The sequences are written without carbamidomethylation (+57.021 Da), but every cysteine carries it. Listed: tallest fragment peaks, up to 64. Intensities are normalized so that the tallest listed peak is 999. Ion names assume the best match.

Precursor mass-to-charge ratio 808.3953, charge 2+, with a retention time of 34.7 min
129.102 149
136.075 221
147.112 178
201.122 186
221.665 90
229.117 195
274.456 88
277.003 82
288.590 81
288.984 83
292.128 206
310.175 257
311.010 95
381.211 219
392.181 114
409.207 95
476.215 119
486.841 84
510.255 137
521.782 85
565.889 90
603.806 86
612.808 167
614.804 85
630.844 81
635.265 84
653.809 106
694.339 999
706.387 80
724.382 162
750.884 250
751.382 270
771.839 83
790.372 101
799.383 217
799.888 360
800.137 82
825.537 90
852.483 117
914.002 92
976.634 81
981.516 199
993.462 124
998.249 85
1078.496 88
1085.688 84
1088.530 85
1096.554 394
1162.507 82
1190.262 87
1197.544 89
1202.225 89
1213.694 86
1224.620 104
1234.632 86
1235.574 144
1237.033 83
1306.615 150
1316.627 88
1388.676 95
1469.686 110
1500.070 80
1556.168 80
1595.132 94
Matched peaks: 147.11 (y(1) +K), 310.18 (y(2) +Y), 381.21 (y(3) +A), 510.26 (y(4) +E), 724.38 (y(6) +TI), 852.48 (y(7) +K), 981.52 (y(8) +E), 1096.55 (y(9) +D), 1224.62 (y(10) +Q), 612.81 (y(10)++), 694.34 (y(11)++ +Y), 750.88 (y(12)++ +I), 229.12 (b(2) +DI), 392.18 (b(3) +Y), 635.27 (b(5) +QD), 993.46 (b(8) +EKT), 1235.57 (b(10) +IE), 1306.62 (b(11) +A), 653.81 (b(11)++), 1469.69 (b(12) +Y), 129.10 (y(1)-H2O), 603.81 (y(10)-H2O++), 1088.53 (b(9)-H2O), 201.12 (a(2)), 799.38 (prec-H2O++), 799.89 (prec-NH3++), 292.13 (internal-YQ), 136.08 (immonium Y), 751.38 (y(12)++ isotope)
Ranking:
  DIYQDEKTIEAYK - 0.99
Modifications: none | Monoisotopic mass: 1614.7777 Da | Error: -1.0 ppm | Intensity explained: 66%

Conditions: Experimental condition: run type: standard. The spectra were recorded with HCD fragmentation. Origin: chemical peptide synthesis.